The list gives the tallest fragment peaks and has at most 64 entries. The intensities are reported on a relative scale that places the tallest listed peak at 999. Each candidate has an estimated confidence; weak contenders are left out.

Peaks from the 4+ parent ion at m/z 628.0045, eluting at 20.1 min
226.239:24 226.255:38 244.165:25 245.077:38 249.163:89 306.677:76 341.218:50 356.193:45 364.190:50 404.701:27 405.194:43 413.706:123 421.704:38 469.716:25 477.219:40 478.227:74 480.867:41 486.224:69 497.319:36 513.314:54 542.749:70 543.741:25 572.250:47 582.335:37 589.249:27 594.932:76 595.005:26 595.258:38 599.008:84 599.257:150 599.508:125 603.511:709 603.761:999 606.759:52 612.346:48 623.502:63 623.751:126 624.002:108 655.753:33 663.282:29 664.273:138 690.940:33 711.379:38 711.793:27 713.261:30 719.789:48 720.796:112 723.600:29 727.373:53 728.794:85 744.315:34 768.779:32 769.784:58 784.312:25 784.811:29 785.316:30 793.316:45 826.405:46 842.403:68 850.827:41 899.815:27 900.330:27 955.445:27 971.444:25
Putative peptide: KRAPEEDEEDS(+79.97)GDEDDDRPPK
Conf.: 0.99
Also possible: -
PTMs: phosphorylation on S11; Cleavages seen: 15 of 20; Precursor neutral mass: 2507.989 Da; Order taken from the database: K1-E5, P20-K21
Identified fragments:
y2+ 244.165
internal ED 245.077
y4++ 249.163
y5++ 306.677
y3+ 341.218
b6++ 356.193
y6++ 364.190
b7-H2O++ 404.701
b7-NH3++ 405.194
b7++ 413.706
y7++ 421.704
b8-NH3++ 469.716
y8-H2O++ 477.219
b8++ 478.227
y8++ 486.224
y4+ 497.319
b9++ 542.749
y9++ 543.741
y10++ 572.250
b5+ 582.335
parent-H3PO4++++ 603.511
parent-H3PO4++++ 13C 603.761
y11-H3PO4++ 606.759
y5+ 612.346
parent-H2O++++ 623.502
parent-NH3++++ 623.751
parent-NH3++++ 13C 624.002
y11++ 655.753
b12-H3PO4++ 663.282
y12-H3PO4++ 664.273
b6+ 711.379
y12++ 713.261
b13-H3PO4++ 720.796
b18+++ 723.600
y6+ 727.373
y13-H3PO4++ 728.794
y13-H2O++ 768.779
b13++ 769.784
b14-H3PO4++ 785.316
y14-H3PO4++ 793.316
b7+ 826.405
y7+ 842.403
y15-H3PO4++ 850.827
y15++ 899.815
b8+ 955.445
y8+ 971.444

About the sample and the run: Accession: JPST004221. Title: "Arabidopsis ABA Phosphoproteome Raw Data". Taxon: Arabidopsis thaliana. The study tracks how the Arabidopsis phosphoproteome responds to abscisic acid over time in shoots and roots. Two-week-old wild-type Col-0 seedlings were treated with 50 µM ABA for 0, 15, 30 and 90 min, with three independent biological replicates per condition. Experimental condition: strain: Col-0; genotype: wild type; material: root; treatment: abscisic acid (ABA); dose: 50 µM; time: 0 min; extract: phosphopeptide enrichment (HAMMOC). Digest: trypsin. Fragmentation: HCD; instrument: Q Exactive.